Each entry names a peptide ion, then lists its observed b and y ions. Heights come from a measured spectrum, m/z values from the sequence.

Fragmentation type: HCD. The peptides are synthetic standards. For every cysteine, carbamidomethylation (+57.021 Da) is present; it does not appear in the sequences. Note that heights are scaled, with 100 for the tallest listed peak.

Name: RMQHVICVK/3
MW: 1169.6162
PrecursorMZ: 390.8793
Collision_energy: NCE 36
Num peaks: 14
147.113 45 y1
246.181 20 y2
260.152 9 y4²⁺
277.137 45 b4²⁺
288.149 20 b2
326.671 27 b5²⁺
383.213 4 b6²⁺
406.212 32 y3
416.207 77 b3
519.296 24 y4
553.266 100 b4
618.364 4 y5
652.335 20 b5
765.419 3 b6

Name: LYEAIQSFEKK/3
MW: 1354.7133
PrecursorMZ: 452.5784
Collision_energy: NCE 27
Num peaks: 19
147.113 21 y1
275.208 15 y2
276.163 2 y4²⁺
277.155 27 b2
319.679 2 y5²⁺
383.708 7 y6²⁺
404.250 4 y3
406.197 7 b3
440.250 15 y7²⁺
475.769 28 y8²⁺
477.234 13 b4
540.290 100 y9²⁺
551.319 9 y4
590.318 6 b5
621.822 96 y10²⁺
638.351 31 y5
766.409 20 y6
879.493 10 y7
950.531 13 y8

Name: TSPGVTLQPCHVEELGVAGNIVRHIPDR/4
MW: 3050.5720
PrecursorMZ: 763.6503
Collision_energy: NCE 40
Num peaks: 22
175.119 100 y1
189.087 16 b2
343.161 5 b4
387.199 25 y3
500.283 7 y4
624.352 14 y11²⁺
625.346 5 y17³⁺
637.342 12 y5
671.033 17 y18³⁺
673.886 4 y12²⁺
702.397 36 y13²⁺
724.376 8 y19³⁺
756.727 23 y20³⁺
758.939 23 y14²⁺
823.460 27 y15²⁺
853.414 6 b16²⁺
887.982 59 y16²⁺
937.516 40 y17²⁺
1006.045 19 y18²⁺
1086.061 6 y19²⁺
1134.587 55 y20²⁺
1198.616 4 y21²⁺

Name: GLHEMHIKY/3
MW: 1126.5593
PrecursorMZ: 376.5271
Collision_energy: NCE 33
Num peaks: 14
171.113 7 b2
182.081 100 y1
280.663 8 y4²⁺
308.172 22 b3
310.176 62 y2
346.183 6 y5²⁺
353.160 5 b6²⁺
423.260 13 y3
437.214 27 b4
479.234 16 y7²⁺
560.319 13 y4
568.255 8 b5
705.314 14 b6
820.402 7 y6

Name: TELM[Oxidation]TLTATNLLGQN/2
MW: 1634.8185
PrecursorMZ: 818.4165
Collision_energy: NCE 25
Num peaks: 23
133.061 28 y1
231.098 19 b2
261.119 49 y2
318.141 100 y3
344.182 17 b3
431.225 72 y4
491.217 32 b4
544.309 23 y5
592.265 23 b5
658.352 24 y6
705.349 45 b6
759.400 34 y7
806.396 24 b7
830.437 31 y8
877.434 17 b8
931.484 48 y9
978.481 12 b9
1044.568 7 y10
1092.524 28 b10
1145.616 7 y11
1205.608 82 b11
1318.692 16 b12
1375.714 6 b13

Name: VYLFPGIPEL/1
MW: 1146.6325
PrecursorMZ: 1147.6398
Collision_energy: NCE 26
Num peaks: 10
263.139 10 b2
358.197 55 y3
376.223 38 b3
471.281 6 y4
523.292 20 b4
625.356 100 y6
677.366 21 b6
772.424 21 y7
790.450 76 b7
1016.545 27 b9

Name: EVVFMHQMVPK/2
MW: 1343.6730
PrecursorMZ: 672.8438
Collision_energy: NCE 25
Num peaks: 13
147.113 16 y1
229.118 48 b2
244.166 100 y2
328.187 19 b3
475.255 8 b4
558.788 60 y9²⁺
739.392 24 y6
743.354 10 b6
870.432 22 y7
1002.454 16 b8
1017.501 46 y8
1101.522 58 b9
1116.569 10 y9

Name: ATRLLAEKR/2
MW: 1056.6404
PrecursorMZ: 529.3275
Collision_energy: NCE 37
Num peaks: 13
173.092 7 b2
175.119 100 y1
303.214 94 y2
329.193 15 b3
442.272 5 b8²⁺
443.285 8 y7²⁺
503.294 18 y4
555.361 8 b5
616.378 20 y5
626.398 14 b6
729.462 39 y6
755.441 70 b7
883.536 48 b8

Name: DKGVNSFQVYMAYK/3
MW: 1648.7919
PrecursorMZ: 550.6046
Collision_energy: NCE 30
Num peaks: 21
147.113 30 y1
244.129 7 b2
301.151 11 b3
310.176 32 y2
338.162 11 y5²⁺
374.685 8 b7²⁺
381.213 35 y3
387.696 5 y6²⁺
400.219 18 b4
438.714 5 b8²⁺
488.248 4 b9²⁺
512.254 43 y4
514.262 19 b5
601.294 84 b6
675.317 100 y5
748.362 27 b7
774.385 91 y6
876.421 31 b8
902.444 59 y7
975.489 7 b9
1049.512 3 y8

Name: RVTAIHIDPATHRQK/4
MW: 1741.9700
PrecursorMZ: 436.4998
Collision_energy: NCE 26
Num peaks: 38
147.113 4 y1
256.177 1 b2
275.171 1 y2
284.669 7 y4²⁺
335.193 6 y5²⁺
335.194 6 b9³⁺
339.706 37 b6²⁺
355.865 1 y9³⁺
357.224 1 b3
370.712 2 y6²⁺
396.248 6 b7²⁺
401.551 30 y10³⁺
419.238 100 y7²⁺
428.262 20 b4
431.272 7 y3
438.242 1 b12³⁺
439.246 2 y11³⁺
453.761 95 b8²⁺
476.752 14 y8²⁺
490.276 3 b13³⁺
496.607 1 y13³⁺
502.288 7 b9²⁺
532.962 4 b14³⁺
533.294 30 y9²⁺
537.806 9 b10²⁺
541.346 33 b5
568.331 7 y4
588.330 1 b11²⁺
601.823 12 y10²⁺
658.365 1 y11²⁺
669.379 4 y5
678.405 3 b6
740.416 1 y6
744.408 1 y13²⁺
791.489 1 b7
837.469 2 y7
906.516 1 b8
952.496 1 y8

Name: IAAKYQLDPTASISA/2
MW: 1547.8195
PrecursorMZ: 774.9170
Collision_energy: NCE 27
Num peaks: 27
177.087 48 y2
185.128 27 b2
256.166 7 b3
290.171 14 y3
377.203 6 y4
384.261 10 b4
448.240 4 y5
452.250 16 b8²⁺
500.777 8 b9²⁺
547.324 11 b5
551.301 24 b10²⁺
586.819 19 b11²⁺
630.335 42 b12²⁺
646.341 32 y7
647.338 9 y12²⁺
675.382 22 b6
686.877 6 b13²⁺
730.393 24 b14²⁺
761.368 9 y8
788.466 42 b7
903.493 100 b8
1101.594 11 b10
1172.631 30 b11
1259.663 33 b12
1293.668 3 y12
1364.706 6 y13
1372.747 7 b13

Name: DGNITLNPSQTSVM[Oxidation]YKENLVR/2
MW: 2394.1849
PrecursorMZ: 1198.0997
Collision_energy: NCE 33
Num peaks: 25
173.056 7 b2
175.119 20 y1
287.099 99 b3
387.271 17 y3
400.183 27 b4
501.230 40 b5
501.314 23 y4
614.314 18 b6
630.357 29 y5
728.357 15 b7
758.452 13 y6
785.898 18 y13²⁺
834.425 50 y14²⁺
891.446 24 y15²⁺
921.515 30 y7
947.988 9 y16²⁺
998.512 14 y17²⁺
1068.551 17 y8
1254.651 22 y10
1355.699 24 y11
1483.757 9 y12
1570.789 13 y13
1667.842 100 y14
1781.885 24 y15
1894.969 11 y16

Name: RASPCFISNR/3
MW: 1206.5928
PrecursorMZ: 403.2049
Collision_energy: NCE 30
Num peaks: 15
158.092 7 b3²⁺
175.119 49 y1
206.619 1 b4²⁺
228.146 3 b2
286.634 2 b5²⁺
289.162 7 y2
315.178 54 b3
360.168 2 b6²⁺
376.194 100 y3
412.230 3 b4
489.278 76 y4
572.261 70 b5
636.346 57 y5
719.329 31 b6
796.377 2 y6